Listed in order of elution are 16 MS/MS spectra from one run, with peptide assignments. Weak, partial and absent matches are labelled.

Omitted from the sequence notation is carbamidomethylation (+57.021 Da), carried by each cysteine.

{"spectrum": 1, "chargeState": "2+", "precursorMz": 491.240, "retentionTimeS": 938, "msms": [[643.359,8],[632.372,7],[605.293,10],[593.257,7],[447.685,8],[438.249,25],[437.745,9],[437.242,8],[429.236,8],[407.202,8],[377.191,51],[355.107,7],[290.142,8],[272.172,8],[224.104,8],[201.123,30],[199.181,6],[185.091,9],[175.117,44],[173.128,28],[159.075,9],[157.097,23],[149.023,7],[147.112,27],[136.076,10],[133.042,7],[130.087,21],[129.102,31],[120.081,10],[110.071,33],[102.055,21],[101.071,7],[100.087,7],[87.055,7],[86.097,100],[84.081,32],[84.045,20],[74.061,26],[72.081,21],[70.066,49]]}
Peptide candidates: no confident match

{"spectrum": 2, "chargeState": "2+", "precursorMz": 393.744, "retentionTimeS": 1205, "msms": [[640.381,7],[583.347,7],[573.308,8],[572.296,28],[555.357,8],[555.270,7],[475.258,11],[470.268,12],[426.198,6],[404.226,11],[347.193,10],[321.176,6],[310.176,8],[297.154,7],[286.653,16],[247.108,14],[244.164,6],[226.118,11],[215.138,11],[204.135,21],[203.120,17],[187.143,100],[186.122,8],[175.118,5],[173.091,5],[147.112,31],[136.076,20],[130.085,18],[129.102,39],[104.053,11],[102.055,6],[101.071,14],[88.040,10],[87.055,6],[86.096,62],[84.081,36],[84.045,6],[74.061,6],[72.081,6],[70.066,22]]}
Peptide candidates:
1) ARELIGK: low
Marked peaks: 84.05 is imm(E-H2O); 84.08 is imm(K-NH3); 86.10 is imm(L/I); 102.06 is imm(E); 129.10 is y_1-H2O+; 130.09 is y_1-NH3+; 147.11 is y_1+; 186.12 is y_2-H2O+; 204.14 is y_2+; 470.27 is b_4+; 555.36 is a_5+; 583.35 is b_5+; 640.38 is b_6+

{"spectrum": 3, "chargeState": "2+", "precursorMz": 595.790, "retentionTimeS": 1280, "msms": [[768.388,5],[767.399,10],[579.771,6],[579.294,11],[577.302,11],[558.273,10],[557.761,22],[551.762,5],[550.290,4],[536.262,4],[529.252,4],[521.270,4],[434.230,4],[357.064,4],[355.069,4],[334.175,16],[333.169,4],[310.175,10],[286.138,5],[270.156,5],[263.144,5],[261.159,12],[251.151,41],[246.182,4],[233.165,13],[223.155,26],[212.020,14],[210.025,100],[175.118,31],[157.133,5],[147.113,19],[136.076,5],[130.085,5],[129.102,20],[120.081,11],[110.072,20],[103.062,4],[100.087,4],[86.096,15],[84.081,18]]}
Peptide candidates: unknown

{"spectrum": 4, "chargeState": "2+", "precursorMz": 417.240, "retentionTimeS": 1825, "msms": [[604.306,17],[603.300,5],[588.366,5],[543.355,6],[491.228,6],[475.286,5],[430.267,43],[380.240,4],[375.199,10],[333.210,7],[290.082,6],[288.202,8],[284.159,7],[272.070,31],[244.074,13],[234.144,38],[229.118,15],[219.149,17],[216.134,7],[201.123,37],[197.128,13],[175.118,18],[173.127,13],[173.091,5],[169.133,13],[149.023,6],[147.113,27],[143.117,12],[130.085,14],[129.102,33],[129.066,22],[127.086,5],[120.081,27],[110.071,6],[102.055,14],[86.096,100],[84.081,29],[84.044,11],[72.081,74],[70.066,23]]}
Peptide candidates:
1) QLTSLGSK: low
Marked peaks: 84.04 is imm(Q-NH3); 84.08 is imm(K-NH3); 86.10 is imm(L/I); 129.10 is y_1-H2O+; 130.09 is y_1-NH3+; 147.11 is y_1+; 216.13 is y_2-H2O+; 234.14 is y_2+

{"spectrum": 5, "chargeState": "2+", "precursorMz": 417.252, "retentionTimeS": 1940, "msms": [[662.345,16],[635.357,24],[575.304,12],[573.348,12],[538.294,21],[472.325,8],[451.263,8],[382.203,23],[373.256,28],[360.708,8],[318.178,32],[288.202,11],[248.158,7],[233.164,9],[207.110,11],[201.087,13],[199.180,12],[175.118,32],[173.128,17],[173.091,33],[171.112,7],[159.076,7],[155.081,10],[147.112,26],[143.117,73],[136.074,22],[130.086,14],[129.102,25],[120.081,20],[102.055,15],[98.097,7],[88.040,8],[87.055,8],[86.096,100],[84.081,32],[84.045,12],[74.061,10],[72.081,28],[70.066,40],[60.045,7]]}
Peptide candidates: unidentified

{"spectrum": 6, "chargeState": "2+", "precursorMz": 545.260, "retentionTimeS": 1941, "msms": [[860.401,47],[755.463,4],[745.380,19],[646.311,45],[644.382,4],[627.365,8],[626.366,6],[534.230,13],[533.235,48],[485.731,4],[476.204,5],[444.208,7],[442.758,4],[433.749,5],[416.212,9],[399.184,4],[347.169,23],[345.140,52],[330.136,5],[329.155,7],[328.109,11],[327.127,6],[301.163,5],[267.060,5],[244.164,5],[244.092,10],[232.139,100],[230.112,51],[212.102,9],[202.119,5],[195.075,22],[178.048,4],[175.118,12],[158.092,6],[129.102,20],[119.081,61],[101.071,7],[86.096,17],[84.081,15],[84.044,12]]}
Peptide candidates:
1) QTPSENTNAK: very low
Marked peaks: 84.04 is imm(E-H2O); 84.08 is imm(K-NH3); 101.07 is a_1+; 129.10 is y_1-H2O+; 202.12 is a_2+; 212.10 is b_2-H2O+; 230.11 is b_2+; 416.21 is y_4-NH3+; 860.40 is y_8+

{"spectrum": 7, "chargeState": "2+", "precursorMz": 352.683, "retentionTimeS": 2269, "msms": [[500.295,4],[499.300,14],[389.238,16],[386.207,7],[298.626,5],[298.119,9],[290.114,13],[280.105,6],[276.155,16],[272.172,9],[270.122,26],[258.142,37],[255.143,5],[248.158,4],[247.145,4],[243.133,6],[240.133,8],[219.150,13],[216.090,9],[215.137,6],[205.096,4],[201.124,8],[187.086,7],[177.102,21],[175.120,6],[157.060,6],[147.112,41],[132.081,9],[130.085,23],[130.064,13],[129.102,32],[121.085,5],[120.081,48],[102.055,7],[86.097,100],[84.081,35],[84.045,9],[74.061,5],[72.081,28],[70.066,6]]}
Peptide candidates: unknown

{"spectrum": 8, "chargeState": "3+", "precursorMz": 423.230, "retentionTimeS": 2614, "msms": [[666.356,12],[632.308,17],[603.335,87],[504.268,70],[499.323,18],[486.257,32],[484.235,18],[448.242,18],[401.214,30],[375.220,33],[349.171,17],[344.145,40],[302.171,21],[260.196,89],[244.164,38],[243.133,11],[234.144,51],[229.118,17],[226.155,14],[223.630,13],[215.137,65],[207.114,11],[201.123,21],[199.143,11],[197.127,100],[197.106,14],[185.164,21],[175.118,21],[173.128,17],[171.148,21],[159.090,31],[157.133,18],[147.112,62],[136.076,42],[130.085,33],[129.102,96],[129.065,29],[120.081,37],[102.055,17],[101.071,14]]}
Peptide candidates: unassigned

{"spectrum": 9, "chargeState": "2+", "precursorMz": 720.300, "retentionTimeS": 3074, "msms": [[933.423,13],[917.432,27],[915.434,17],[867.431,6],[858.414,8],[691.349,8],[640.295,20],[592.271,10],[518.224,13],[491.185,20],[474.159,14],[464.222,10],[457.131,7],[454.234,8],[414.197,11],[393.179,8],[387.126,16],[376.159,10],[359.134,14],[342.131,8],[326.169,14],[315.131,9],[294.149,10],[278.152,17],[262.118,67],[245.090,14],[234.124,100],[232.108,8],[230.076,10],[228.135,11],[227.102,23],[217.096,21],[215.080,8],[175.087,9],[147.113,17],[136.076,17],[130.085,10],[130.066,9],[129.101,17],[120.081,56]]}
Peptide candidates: unassigned

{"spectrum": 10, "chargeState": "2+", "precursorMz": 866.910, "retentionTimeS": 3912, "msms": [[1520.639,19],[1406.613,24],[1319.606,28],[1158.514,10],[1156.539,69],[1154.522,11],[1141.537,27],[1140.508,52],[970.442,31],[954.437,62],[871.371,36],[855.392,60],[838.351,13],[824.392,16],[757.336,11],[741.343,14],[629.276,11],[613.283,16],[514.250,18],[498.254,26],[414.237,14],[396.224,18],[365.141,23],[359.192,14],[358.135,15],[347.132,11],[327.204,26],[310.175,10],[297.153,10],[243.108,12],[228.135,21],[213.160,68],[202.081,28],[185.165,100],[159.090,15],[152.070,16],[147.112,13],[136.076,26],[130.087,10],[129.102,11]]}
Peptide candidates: not identified

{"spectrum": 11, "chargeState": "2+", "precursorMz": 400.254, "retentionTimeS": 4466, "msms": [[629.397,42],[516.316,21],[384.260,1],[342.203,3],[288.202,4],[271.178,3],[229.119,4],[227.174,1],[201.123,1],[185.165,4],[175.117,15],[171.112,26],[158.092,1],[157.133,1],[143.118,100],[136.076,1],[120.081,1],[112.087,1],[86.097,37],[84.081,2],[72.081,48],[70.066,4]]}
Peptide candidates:
1) AVLDLLR: low
2) AVLDILR: very low
The I/L forms fit the peaks equally well.
Marked peaks, taking the likeliest candidate: 72.08 is imm(V); 86.10 is imm(L/I); 112.09 is imm(R-NH3); 143.12 is a_2+; 158.09 is y_1-NH3+; 171.11 is b_2+; 175.12 is y_1+; 201.12 is internal LD-CO; 227.17 is internal LL; 229.12 is internal LD; 271.18 is y_2-NH3+; 288.20 is y_2+; 342.20 is internal LDL; 384.26 is y_3-NH3+; 516.32 is y_4+; 629.40 is y_5+

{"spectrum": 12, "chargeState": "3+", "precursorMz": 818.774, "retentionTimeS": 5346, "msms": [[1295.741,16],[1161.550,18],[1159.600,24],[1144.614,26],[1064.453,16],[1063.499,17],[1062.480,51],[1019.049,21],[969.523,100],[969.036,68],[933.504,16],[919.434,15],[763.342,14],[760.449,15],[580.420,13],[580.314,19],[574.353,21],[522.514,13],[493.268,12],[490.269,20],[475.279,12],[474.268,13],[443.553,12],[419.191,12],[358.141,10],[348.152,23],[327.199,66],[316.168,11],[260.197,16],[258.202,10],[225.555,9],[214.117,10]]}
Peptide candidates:
1) APSYVPNRVPLTPEMIDSQVLK: high
Monoisotopic mass: 2453.2988 Da | Bonds covered: 6 of 21 | From protein: Serine/threonine-protein kinase KIN2 (KIN2, P13186) | Order not fixed by the main ion series: A1-Y4, P6-T12, P13-E14, M15-D17, S18-V20, L21-K22
Marked peaks: 260.20 is y_2+; 348.15 is internal PSY; 358.14 is internal PEM; 419.19 is b_4+; 574.35 is y_5+; 933.50 is y_8+; 969.04 is y_17++; 1159.60 is y_10+

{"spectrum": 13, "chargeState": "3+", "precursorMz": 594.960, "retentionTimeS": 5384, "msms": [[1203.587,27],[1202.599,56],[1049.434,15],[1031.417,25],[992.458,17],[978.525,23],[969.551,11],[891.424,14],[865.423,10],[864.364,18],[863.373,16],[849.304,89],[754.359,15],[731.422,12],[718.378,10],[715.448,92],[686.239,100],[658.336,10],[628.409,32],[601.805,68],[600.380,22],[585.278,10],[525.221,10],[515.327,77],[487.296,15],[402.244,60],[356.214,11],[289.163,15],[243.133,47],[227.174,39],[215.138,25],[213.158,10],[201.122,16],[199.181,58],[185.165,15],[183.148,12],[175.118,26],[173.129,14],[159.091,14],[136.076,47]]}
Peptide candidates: unassigned

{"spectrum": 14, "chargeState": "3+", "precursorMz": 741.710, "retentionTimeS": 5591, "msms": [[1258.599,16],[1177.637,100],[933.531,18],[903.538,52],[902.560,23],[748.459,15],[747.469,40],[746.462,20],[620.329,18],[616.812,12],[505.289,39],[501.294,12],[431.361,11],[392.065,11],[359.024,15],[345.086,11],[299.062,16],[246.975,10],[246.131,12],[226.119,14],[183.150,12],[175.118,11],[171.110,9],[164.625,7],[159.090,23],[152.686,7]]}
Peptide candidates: no peptide assigned

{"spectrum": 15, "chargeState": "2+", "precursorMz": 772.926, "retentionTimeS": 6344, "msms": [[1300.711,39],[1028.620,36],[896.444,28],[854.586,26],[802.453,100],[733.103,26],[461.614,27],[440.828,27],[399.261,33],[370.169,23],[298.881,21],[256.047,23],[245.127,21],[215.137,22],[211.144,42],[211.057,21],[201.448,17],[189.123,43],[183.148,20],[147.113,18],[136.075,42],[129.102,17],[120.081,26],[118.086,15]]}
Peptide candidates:
1) FPSNALLWVEQIK: moderate
Marked peaks: 120.08 is imm(F); 129.10 is y_1-H2O+; 147.11 is y_1+; 245.13 is b_2+; 370.17 is internal PSNA; 802.45 is y_6+; 1028.62 is y_8+; 1300.71 is y_11+

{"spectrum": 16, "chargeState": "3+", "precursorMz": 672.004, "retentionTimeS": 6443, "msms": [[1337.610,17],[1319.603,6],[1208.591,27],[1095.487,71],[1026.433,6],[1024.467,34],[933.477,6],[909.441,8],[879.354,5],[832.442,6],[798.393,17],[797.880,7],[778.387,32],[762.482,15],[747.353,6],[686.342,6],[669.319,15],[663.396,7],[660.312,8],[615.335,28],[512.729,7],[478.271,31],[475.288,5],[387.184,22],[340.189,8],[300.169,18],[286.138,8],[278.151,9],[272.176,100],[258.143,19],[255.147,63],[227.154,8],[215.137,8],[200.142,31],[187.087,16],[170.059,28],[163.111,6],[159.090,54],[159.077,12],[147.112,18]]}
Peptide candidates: no confident match

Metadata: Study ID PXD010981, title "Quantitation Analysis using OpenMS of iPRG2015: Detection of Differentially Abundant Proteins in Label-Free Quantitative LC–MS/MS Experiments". Organism(s): Saccharomyces cerevisiae. The sample: strain: S288c (ATCC 204508); material: tryptic digest of whole cells with spiked-in protein digests; spike-in mixture: sample 1. Digestion: trypsin. Instrument used: Q Exactive. Fragmentation used: HCD.